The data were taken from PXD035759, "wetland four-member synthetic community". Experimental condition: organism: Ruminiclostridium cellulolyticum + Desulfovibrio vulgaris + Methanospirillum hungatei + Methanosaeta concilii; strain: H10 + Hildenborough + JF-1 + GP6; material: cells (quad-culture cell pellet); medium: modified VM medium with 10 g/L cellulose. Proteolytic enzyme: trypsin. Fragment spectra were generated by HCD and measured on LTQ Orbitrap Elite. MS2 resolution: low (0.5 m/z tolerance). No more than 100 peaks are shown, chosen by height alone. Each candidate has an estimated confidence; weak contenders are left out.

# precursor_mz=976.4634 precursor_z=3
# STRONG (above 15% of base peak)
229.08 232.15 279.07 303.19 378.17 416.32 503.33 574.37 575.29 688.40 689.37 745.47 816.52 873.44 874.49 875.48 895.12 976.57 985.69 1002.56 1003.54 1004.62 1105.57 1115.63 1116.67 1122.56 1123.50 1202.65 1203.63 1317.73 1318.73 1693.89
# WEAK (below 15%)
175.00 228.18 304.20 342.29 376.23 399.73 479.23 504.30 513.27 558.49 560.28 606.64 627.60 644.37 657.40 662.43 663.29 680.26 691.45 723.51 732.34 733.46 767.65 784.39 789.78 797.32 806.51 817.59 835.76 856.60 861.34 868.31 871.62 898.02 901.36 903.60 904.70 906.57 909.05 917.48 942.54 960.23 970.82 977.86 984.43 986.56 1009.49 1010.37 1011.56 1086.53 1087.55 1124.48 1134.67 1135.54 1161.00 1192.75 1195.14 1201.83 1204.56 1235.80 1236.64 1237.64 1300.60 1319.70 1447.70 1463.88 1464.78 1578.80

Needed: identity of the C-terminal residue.
R (arginine).

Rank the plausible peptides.
YDVTNSSQNIINNFDSLEGQNASIAGR
Conf.: secure, 99%
Also possible: none close

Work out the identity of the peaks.
873.44 = y9, 1002.56 = y10, 303.19 = y3, 874.49 = y9 M+1, 1003.54 = y10 M+1, 503.33 = y5, 232.15 = y2, 1317.73 = y13, 688.40 = y7, 1202.65 = y12, 1122.56 = b10, 1318.73 = y13 M+1, 279.07 = b2, 1123.50 = b10 M+1, 689.37 = y7 M+1, 816.52 = y8, 574.37 = y6, 1203.63 = y12 M+1, 1115.63 = y11, 378.17 = b3, 1116.67 = y11 M+1, 416.32 = y4, 732.34 = b13(2+), 680.26 = b6, 898.02 = b16-H2O(2+), 1464.78 = y14, 479.23 = b4, 817.59 = y8 M+1, 504.30 = y5 M+1, 1447.70 = y14-NH3, 723.51 = b13-H2O(2+), 1009.49 = b9, 970.82 = precursor-H2O(3+), 1578.80 = y15, 558.49 = y11(2+), 960.23 = y18(2+), 903.60 = y17(2+), 1463.88 = b13

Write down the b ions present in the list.
b2, b3, b4, b6, b9, b10 and b13.